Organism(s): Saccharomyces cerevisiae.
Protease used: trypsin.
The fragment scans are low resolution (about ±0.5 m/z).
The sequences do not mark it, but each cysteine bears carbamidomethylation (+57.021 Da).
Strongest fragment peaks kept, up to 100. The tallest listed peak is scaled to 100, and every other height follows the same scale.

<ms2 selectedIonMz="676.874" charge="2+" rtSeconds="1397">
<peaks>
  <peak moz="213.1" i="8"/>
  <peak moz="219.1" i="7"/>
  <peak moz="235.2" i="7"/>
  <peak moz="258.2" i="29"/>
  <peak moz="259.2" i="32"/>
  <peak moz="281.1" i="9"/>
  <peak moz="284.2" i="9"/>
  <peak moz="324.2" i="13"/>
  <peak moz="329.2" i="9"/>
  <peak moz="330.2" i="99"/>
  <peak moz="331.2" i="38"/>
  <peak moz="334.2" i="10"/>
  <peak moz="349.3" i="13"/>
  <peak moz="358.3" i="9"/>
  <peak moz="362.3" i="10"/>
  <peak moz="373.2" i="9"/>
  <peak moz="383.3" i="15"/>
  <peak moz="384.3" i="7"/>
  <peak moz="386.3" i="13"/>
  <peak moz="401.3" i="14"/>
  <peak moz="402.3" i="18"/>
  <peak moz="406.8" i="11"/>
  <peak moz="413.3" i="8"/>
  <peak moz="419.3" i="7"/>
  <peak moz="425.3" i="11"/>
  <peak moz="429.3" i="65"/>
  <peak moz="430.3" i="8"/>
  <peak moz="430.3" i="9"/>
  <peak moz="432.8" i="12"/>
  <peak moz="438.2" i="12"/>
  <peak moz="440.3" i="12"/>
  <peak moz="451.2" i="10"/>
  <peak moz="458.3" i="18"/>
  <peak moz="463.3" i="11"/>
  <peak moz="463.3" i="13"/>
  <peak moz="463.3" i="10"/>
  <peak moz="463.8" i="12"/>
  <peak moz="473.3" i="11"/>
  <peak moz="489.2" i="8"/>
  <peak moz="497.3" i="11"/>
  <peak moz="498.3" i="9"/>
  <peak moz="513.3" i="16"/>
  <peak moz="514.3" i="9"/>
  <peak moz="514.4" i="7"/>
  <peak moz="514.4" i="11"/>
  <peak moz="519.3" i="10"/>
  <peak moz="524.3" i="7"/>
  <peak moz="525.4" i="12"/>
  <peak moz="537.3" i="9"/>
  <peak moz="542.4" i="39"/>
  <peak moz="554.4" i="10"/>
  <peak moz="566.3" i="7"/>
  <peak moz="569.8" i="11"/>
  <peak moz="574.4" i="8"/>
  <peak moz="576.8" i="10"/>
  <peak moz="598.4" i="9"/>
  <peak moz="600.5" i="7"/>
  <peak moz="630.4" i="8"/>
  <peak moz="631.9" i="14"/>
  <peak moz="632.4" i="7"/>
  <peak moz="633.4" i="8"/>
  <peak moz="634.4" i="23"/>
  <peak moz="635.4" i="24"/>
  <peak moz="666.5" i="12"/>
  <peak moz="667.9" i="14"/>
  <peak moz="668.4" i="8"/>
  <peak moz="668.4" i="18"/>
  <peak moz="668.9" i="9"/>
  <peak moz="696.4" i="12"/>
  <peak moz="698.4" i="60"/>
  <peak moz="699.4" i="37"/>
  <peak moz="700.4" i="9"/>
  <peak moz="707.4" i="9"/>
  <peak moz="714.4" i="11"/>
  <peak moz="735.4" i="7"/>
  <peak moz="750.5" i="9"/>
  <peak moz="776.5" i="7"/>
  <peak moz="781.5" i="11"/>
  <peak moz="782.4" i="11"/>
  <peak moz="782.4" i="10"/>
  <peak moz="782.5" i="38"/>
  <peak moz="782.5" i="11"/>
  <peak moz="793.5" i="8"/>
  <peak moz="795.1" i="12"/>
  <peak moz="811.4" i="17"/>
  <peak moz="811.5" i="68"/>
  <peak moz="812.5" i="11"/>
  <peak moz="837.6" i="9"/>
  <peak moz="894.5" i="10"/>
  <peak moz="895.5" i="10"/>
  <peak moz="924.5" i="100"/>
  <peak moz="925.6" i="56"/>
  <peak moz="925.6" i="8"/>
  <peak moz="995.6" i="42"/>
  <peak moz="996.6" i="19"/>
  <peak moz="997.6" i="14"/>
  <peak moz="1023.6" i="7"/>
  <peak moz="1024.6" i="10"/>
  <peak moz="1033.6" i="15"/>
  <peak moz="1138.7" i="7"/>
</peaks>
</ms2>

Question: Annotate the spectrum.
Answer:
  349.3 y3
  698.4 y5
  811.5 y6
  924.5 y7
  1023.6 y8
  330.2 b3
  429.3 b4
  542.4 b5
  793.5 y6-H2O
  524.3 b5-H2O
  401.3 a4
  667.9 precursor-H2O 2+
  430.3 b4 iso1
  812.5 y6 iso1
  925.6 y7 iso1

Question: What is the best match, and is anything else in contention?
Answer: TDLVILWYTTK
ID confidence: confident, 99%